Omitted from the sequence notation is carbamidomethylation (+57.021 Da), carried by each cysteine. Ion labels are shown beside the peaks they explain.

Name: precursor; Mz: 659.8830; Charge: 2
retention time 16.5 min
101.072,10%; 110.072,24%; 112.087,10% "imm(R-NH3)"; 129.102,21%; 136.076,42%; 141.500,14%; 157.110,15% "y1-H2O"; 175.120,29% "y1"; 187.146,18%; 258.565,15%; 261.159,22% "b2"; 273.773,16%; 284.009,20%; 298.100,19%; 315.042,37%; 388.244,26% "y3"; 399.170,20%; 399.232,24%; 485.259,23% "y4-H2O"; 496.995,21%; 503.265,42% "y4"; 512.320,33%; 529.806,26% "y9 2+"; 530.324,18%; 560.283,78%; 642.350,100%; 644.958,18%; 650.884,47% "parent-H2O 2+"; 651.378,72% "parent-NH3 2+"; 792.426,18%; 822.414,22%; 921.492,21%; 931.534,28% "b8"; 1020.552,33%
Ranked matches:
1) FIVNTLKDGRR 90%
PTMs: none
Chemical formula: C58H99N19O16
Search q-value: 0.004
From protein: Replication protein A 70 kDa DNA-binding subunit (RPA1, P27694)
Position in protein: 82-92
Organism: Homo sapiens
Precursor neutral mass: 1317.751 Da
Order not shown by the fragments: F1-I2, V3-K7, G9-R10

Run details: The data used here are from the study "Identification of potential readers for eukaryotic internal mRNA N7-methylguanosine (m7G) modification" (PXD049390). The sample was prepared from Homo sapiens. Digested with trypsin. Analysis was carried out on Orbitrap Fusion Lumos.